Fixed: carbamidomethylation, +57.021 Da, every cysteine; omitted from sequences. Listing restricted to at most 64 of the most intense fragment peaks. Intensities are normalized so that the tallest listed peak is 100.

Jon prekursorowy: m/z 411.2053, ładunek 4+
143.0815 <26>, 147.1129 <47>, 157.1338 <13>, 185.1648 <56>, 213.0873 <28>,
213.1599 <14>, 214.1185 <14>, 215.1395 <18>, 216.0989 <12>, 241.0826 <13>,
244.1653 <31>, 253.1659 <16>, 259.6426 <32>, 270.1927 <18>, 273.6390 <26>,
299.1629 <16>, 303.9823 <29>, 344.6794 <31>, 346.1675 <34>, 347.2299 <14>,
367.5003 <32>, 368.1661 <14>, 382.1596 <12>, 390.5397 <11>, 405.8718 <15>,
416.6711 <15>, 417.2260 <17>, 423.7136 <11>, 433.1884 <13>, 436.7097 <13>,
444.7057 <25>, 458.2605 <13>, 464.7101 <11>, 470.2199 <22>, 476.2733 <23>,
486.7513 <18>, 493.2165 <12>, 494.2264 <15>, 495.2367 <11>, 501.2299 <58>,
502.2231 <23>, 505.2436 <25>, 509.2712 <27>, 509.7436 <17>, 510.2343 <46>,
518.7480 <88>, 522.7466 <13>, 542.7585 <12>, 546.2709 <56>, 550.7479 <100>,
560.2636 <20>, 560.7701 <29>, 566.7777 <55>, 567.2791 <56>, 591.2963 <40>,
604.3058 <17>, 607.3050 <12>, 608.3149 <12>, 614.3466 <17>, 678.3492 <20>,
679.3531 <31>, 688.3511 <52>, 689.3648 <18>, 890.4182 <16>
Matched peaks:
- 147.1129: y1 +K
- 509.2712: y4 +TNF
- 213.1599: b2 +IV
- 423.7136: b9++
- 522.7466: b11-H2O++
- 185.1648: a2
Sequence: IVHGTHGSGESATNFK - good
Mass error: +0.9 ppm
Explained intensity: 10%
From protein: Tyrosyl-DNA phosphodiesterase 1 (TDP1, A0AAA9T3H0)
Position in protein: 309-324

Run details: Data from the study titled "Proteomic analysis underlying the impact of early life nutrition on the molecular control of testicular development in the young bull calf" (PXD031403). Material from Bos taurus was analysed. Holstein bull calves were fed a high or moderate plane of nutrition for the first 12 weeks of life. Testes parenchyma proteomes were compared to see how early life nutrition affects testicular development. Recorded for this sample: material: testes parenchyma. The protein sample was treated with trypsin for digestion. Recorded with HCD fragmentation (instrument: Q Exactive).